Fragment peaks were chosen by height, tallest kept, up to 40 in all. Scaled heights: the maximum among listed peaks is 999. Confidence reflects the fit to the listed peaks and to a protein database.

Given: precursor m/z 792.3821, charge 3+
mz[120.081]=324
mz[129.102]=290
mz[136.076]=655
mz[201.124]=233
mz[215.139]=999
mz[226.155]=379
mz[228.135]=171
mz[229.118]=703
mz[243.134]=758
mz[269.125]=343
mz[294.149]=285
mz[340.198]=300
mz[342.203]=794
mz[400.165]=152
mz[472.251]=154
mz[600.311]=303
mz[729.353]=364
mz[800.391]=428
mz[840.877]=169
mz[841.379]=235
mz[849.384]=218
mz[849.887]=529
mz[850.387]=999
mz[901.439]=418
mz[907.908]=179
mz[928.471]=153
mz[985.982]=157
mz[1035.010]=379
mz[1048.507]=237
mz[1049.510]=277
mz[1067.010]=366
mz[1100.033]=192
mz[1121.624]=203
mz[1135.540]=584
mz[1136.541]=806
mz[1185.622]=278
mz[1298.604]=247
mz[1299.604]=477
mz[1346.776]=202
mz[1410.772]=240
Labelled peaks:
| m/z | ion |
|---|---|
| 294.149 | y2 |
| 1185.622 | y9 |
| 1410.772 | y11 |
| 1067.010 | y17^2 |
| 243.134 | b2 |
| 129.102 | y1-18 |
| 1121.624 | y9-64 |
| 1346.776 | y11-64 |
| 1035.010 | y17-64^2 |
| 215.139 | a2 |
| 136.076 | Y immonium |
Proposed peptide: IEYDEDGE(me)PKPIYLYLEM(ox)K
Estimated confidence: 0.15
Also possible: IEYDE(me)DGEPKPIYLYLEM(ox)K (confidence 0.15)
Neutral mass: 2374.124 Da

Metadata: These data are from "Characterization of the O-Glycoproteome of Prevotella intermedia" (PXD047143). The material is from Prevotella intermedia ATCC 25611 = DSM 20706. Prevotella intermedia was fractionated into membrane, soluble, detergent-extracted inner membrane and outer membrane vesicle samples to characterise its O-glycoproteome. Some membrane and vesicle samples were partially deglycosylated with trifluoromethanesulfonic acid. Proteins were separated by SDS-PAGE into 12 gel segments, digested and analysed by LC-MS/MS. Recorded for this sample: strain: ATCC 25611. Enzymatic digestion was performed using trypsin. Mass spectrometer: Orbitrap Fusion Lumos.